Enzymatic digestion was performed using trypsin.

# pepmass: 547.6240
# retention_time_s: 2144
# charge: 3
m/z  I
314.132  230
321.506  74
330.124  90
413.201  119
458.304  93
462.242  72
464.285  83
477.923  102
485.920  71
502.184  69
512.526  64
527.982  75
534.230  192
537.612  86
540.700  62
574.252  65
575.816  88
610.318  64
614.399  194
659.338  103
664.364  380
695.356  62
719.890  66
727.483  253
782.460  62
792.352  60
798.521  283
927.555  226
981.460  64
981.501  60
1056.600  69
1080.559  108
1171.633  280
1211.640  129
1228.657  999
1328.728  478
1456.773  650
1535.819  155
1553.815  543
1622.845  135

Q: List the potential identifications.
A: SPEVGDEEALRPLTK
Match confidence: confident

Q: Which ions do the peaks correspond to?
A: y11 at 1228.66 | y13 at 1456.77 | y14 at 1553.82 | y12++ at 664.36 | y7 at 798.52 | y10 at 1171.63 | y6 at 727.48 | b3 at 314.13 | y8 at 927.56 | y5 at 614.40 | y14-H2O at 1535.82 | y11-NH3 at 1211.64 | b4 at 413.20 | y4 at 458.30 | y8++ at 464.29 | y9 at 1056.60 | y13-H2O++ at 719.89

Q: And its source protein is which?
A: Nestin (NES, P48681), residues 680 to 694.

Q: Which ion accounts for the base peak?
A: The annotation at m/z 1228.657 is y11, which stands for the last 11 residues (GDEEALRPLTK), charge 1+.